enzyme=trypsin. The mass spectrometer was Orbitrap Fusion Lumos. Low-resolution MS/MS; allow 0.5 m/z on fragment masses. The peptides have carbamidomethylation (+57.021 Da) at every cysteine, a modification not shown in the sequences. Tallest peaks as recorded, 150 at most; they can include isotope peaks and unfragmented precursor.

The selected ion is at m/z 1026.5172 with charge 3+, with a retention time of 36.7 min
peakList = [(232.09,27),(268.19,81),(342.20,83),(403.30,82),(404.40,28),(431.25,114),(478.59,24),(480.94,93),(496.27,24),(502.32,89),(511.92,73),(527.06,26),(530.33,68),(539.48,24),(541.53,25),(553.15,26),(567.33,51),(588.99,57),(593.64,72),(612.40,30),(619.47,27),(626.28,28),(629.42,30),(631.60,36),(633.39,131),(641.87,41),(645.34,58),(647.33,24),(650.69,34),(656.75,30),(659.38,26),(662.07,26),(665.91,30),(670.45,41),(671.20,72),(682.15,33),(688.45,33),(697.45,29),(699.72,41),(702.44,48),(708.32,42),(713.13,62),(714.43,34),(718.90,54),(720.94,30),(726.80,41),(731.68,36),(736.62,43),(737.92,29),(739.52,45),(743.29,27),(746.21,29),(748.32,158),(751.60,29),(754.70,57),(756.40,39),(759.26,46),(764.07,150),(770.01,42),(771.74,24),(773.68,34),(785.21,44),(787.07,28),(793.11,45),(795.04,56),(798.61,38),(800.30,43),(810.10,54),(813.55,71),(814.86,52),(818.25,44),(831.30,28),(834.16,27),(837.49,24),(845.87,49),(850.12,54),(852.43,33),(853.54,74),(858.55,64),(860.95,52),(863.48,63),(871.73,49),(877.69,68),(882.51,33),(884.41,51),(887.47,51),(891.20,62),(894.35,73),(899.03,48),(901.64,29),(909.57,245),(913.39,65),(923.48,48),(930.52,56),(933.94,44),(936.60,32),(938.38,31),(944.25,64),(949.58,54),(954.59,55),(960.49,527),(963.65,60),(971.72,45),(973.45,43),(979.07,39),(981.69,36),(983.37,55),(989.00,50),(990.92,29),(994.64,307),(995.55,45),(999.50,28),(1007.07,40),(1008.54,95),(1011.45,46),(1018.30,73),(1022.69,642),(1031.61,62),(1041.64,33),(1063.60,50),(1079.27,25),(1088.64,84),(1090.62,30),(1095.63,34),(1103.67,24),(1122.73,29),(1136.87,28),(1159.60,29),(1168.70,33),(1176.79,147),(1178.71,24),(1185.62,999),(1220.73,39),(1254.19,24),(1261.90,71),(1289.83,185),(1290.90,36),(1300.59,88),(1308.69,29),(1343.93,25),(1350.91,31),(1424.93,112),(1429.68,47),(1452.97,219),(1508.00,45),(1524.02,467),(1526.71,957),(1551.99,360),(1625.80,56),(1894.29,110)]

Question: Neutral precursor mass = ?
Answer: 3076.530 Da, found by subtracting 1.00728 from the m/z and multiplying the difference by 3.

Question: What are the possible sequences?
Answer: VVRPTGELGIPGLYVPEDPGAPDDMAAQGR
How sure: firm, 99%

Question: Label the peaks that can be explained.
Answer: 342.20 -> y3-H2O, 431.25 -> y4, 480.94 -> y9++, 502.32 -> y5, 633.39 -> y6, 739.52 -> b7, 748.32 -> y7, 764.07 -> y15++, 813.55 -> y16++, 863.48 -> y8, 909.57 -> b9, 960.49 -> y9, 994.64 -> a10, 1022.69 -> b10, 1031.61 -> y10, 1088.64 -> y11, 1176.79 -> b12, 1185.62 -> y12, 1289.83 -> b13, 1290.90 -> b13 isotope, 1300.59 -> y13, 1424.93 -> a14, 1429.68 -> y14, 1452.97 -> b14, 1524.02 -> a15, 1526.71 -> y15, 1551.99 -> b15, 1625.80 -> y16

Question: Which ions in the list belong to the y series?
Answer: y4, y5, y6, y7, y8, y9, y10, y11, y12, y13, y14, y15 and y16.

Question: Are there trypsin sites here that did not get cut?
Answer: No missed sites.

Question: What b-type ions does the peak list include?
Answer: b7, b9, b10, b12, b13, b14 and b15.

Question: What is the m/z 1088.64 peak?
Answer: The peak at m/z 1088.64 belongs to y11, i.e. the last 11 residues (GAPDDMAAQGR), charge 1+.